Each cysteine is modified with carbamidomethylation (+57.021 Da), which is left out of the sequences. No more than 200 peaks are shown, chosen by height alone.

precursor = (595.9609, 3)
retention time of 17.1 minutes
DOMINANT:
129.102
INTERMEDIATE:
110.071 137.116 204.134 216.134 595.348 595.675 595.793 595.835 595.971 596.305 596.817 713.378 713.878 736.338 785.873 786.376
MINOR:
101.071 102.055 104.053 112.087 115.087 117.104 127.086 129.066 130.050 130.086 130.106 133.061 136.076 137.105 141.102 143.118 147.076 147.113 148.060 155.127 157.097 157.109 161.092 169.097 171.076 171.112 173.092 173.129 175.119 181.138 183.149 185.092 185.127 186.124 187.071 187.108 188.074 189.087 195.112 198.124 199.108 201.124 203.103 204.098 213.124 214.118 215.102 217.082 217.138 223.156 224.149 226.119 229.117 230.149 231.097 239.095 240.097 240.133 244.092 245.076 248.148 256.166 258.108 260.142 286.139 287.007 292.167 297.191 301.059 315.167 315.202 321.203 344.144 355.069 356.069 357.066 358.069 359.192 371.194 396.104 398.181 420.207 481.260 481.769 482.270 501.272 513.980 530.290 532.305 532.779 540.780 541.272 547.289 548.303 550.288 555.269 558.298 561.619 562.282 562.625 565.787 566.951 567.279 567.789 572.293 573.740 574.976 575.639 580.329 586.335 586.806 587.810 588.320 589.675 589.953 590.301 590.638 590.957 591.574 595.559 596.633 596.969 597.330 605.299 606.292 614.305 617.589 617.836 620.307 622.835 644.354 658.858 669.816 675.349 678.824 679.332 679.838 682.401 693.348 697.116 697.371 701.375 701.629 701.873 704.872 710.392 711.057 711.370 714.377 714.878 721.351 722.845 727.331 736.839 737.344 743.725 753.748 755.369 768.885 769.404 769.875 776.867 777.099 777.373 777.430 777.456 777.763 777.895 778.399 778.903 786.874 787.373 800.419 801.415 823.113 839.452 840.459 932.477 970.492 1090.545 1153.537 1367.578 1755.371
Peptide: SKVDEEQMKYKSEGK (secure, 99%)
Elemental formula: C75H124N20O28S; Calculated mass: 1784.8615 Da; Precursor error: -0.3 ppm; Bond coverage: 12 of 14; Species: Homo sapiens
Labelled peaks:
* 101.071 = imm. Q
* 102.055 = imm. E
* 104.053 = imm. M
* 129.102 = y1-18
* 130.086 = y1-17
* 130.106 = y1-18 isotope
* 136.076 = imm. Y
* 147.113 = y1
* 186.124 = y2-18
* 187.108 = y2-17
* 198.124 = b2-18
* 199.108 = b2-17
* 204.134 = y2
* 216.134 = b2
* 217.138 = b2 isotope
* 297.191 = b3-18
* 315.167 = y3-18
* 315.202 = b3
* 344.144 = internal-VDE
* 420.207 = y4
* 530.290 = y5-18
* 540.780 = y9-18(2+)
* 541.272 = y9-17(2+)
* 548.303 = y5
* 566.951 = y14(3+)
* 589.953 = precursor-18(3+)
* 605.299 = y10-18(2+)
* 614.305 = y10(2+)
* 669.816 = y11-18(2+)
* 678.824 = y11(2+)
* 679.332 = y11(2+) isotope
* 679.838 = y11(2+) 2nd isotope
* 693.348 = y6-18
* 711.370 = y6
* 727.331 = y12-18(2+)
* 736.338 = y12(2+)
* 736.839 = y12(2+) isotope
* 737.344 = y12(2+) 2nd isotope
* 776.867 = y13-18(2+)
* 777.373 = y13-18(2+) isotope
* 785.873 = y13(2+)
* 786.376 = y13(2+) isotope
* 786.874 = y13(2+) 2nd isotope
* 787.373 = y13(2+) 3rd isotope
* 839.452 = y7
* 840.459 = y7 isotope
* 970.492 = y8

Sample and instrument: Sample: Homo sapiens. The sample: material: cell lysate; method: SILAC, Q Exactive; silac pair: MCF-10A vs MCF-7. Fragmentation: HCD.